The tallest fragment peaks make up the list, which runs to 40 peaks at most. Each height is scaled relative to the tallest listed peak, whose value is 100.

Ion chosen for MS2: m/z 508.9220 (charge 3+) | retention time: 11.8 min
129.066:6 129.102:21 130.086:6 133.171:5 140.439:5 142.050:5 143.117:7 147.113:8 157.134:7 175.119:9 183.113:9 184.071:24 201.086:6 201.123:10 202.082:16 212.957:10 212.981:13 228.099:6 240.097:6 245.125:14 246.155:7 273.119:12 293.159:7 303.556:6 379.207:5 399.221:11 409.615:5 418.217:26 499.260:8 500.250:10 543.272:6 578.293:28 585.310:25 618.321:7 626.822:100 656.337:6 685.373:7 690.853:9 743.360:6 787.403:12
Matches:
- GSGAPSAAEGPGRPASR (90%)
Theoretical neutral mass: 1523.7441 Da | Intensity explained: 49% | Bond coverage: 7 of 16 | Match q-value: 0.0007 | Protein match: Tankyrase 1 binding protein 1 (TNKS1BP1, A0A3Q1N4H7) | Protein positions: 649-665 | Observed mass: 1523.744 Da | Stretches of unproven order: G1-S2, S6-A7, A8-E9, G10-S16
Fragment ions: 626.822 (y13(2+)), 578.293 (y12(2+)), 184.071 (b3-H2O), 202.082 (b3), 245.125 (y2-NH3), 273.119 (b4), 399.221 (y8(2+)), 690.853 (y15(2+)), 175.119 (y1), 499.260 (y10(2+)), 129.066 (internal GA), 201.086 (internal AE)

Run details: Origin (species): Bos taurus. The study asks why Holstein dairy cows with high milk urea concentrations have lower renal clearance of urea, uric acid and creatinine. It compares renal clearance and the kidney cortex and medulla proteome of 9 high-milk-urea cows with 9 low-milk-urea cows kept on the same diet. The proteins had been digested by trypsin. Tandem mass spectra were obtained on Q Exactive HF.